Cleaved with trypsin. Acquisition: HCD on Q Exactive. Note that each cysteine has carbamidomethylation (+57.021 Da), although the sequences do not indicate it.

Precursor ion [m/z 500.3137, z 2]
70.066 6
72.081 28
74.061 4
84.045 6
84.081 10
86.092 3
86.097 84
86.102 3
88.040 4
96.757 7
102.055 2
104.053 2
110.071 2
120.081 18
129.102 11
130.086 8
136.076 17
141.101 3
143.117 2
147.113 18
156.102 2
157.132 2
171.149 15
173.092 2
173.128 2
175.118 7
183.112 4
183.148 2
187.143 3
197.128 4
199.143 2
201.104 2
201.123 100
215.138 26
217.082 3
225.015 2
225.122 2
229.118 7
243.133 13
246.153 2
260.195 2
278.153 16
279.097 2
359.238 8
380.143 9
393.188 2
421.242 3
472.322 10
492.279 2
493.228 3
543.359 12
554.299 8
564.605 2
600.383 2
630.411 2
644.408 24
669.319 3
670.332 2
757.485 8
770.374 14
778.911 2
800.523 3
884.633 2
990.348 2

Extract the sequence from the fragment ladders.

Precursor: m/z 500.3137; charge: 2+; neutral mass: 998.613 Da.

y series (read from the C-terminus; start 19.018, water plus a proton):
y1 175.118: +156.100 = R
y2 246.153: +71.035 = A
y3 359.238: +113.085 = L/I
y4 472.322: +113.084 = L/I
y5 543.359: +71.037 = A
y6 644.408: +101.049 = T
y7 757.485: +113.077 = L/I
From the end of the y ladder to the whole peptide (MH+): 242.14 = a gap that fits E + L/I, or K + N (order open)

Reading, N- to C-terminus: {242.14}LTALLAR (unresolved stretches are given as masses). I and L are not distinguished.

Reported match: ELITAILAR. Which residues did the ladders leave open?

- EL: calculated 242.127, observed 242.14
The whole peptide comes to 998.612 Da, against 998.613 measured.

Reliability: 0.99
Annotation: 86.097 imm L/I, 215.138 a2, 644.408 y6, 243.133 b2, 543.359 y5, 472.322 y4, 757.485 y7, 359.238 y3, 175.118 y1, 84.045 imm E-H2O, 74.061 imm T, 102.055 a1, 225.122 b2-H2O, 246.153 y2